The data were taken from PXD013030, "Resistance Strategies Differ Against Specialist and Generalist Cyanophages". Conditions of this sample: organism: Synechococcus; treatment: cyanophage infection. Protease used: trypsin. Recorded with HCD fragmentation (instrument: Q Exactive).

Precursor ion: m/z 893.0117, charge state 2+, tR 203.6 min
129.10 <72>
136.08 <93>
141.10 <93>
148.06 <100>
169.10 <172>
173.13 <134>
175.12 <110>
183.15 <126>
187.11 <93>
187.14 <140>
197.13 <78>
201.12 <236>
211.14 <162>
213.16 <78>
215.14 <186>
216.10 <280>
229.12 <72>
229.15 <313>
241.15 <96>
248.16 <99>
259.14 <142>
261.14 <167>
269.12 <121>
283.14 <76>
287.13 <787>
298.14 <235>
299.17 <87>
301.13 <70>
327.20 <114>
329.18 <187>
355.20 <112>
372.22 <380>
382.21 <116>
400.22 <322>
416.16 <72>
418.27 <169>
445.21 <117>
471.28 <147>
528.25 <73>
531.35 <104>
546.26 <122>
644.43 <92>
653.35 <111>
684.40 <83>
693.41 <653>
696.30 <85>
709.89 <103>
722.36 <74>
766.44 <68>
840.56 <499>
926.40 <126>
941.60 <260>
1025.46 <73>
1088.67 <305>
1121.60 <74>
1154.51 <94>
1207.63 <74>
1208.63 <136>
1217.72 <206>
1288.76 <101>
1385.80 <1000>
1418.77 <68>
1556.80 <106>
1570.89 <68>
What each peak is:
- 129.10: y1-H2O
- 141.10: AP-CO internal
- 169.10: AP internal
- 187.14: a2
- 197.13: b2-H2O
- 213.16: VL internal
- 215.14: b2
- 216.10: TGG internal
- 248.16: y2
- 283.14: GGAP internal
- 287.13: TGGA internal
- 298.14: PAE internal
- 329.18: b4
- 372.22: a5
- 382.21: b5-H2O
- 400.22: b5
- 418.27: y4
- 445.21: PAEF internal
- 531.35: y5
- 546.26: PAEFT internal
- 644.43: y6
- 684.40: y13-H2O^2
- 693.41: y13^2
- 840.56: y8
- 941.60: y9
- 1088.67: y10
- 1217.72: y11
- 1288.76: y12
- 1385.80: y13
- 1570.89: y16
Peptide call: ITGGAPAEFTPVLLGITK (very high)
Modifications: none | Measured neutral mass: 1784.009 Da | Cleavage: one end was not made by the enzyme | Order taken from the database: I1-T2, P11-V12, G15-I16, T17-K18